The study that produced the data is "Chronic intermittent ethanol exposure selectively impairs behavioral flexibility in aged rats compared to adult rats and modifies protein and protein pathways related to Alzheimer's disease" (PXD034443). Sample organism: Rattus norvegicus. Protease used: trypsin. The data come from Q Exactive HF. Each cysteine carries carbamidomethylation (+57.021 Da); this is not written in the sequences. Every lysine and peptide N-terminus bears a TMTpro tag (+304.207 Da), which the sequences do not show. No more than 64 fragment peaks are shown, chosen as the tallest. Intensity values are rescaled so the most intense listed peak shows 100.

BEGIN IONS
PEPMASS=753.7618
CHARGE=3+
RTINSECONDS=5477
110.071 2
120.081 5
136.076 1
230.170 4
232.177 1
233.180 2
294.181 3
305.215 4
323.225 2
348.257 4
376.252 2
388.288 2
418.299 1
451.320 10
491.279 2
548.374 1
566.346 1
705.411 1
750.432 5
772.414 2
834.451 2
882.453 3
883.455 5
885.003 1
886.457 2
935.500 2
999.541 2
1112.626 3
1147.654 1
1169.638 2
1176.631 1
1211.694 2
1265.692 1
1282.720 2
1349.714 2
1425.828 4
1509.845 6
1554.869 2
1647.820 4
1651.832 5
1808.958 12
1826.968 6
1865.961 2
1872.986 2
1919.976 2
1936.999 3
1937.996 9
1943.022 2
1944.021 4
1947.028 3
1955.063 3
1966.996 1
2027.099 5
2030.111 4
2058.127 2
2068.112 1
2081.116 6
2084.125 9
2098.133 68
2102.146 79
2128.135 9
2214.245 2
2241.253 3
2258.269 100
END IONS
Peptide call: no reliable match
Neutral mass: 2258.264 Da